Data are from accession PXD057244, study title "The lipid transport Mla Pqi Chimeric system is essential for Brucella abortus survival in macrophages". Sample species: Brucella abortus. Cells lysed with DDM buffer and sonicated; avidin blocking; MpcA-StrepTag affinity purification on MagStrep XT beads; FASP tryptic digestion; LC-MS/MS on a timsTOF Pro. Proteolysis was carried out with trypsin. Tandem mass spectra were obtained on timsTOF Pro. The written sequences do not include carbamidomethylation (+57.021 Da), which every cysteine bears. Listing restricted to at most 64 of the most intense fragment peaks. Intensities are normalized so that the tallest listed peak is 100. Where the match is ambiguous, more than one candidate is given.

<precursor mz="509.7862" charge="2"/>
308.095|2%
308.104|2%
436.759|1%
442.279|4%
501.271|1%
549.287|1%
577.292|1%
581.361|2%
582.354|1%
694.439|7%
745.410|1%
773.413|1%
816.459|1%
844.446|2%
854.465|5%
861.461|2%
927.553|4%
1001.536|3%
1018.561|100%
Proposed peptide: FCIRPVAR
Probability correct: 0.99
Modifications: only the fixed ones
Precursor error: +3.6 ppm
Protein: Uroporphyrinogen decarboxylase (hemE, Q57AJ2)
Neutral mass: 1017.558 Da
Residues the ladder does not order: F1-C2, I3-R4, P5-V6
Fragment assignments:
442.279: y4
308.104: b2
577.292: b4
773.413: b6
844.446: b7
581.361: y5-NH3
694.439: y6-NH3
854.465: y7-NH3
816.459: a7
501.271: parent-NH3^2
1018.561: parent